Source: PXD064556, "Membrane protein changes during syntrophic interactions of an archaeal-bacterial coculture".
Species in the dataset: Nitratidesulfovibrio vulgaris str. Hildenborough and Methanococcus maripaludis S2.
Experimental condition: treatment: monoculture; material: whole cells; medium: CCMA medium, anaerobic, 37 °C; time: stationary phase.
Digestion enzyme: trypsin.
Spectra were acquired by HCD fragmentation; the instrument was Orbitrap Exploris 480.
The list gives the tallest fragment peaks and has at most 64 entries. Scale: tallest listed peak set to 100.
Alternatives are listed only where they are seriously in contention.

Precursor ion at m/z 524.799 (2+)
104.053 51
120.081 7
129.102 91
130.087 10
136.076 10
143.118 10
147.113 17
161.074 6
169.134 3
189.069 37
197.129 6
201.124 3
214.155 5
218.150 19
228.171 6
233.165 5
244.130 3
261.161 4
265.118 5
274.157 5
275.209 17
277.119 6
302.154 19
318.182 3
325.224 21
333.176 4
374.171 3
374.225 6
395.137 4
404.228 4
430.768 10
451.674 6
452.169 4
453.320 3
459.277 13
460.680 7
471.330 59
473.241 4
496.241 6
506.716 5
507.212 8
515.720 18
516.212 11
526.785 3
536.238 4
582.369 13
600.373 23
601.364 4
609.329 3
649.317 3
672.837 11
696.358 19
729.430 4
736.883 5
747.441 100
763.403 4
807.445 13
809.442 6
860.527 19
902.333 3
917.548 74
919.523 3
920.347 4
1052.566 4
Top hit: MGIFEPVKK
Estimated probability: 99%
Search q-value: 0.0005; Protein match: Translation initiation factor 5A (eif5a, Q6LYN8); Protein's organism: Methanococcus maripaludis; Measured neutral mass: 1047.583 Da; Specificity: one end was not made by the enzyme
Assignments: 104.053 Imm-M, 120.081 Imm-F, 129.102 y1-H2O+, 130.087 y1-NH3+, 147.113 y1+, 161.074 a2+, 169.134 int PV-CO, 189.069 b2+, 197.129 int PV, 228.171 int VK, 233.165 int IF-CO, 261.161 int IF, 274.157 a3+, 275.209 y2+, 277.119 int FE, 302.154 b3+, 318.182 int GIF, 325.224 int PVK, 374.171 int FEP, 374.225 y6++, 430.768 y7++, 453.320 y4-H2O+, 459.277 y8++, 471.330 y4+, 473.241 int FEPV, 600.373 y5+, 729.430 y6-H2O+, 747.441 y6+, 860.527 y7+, 917.548 y8+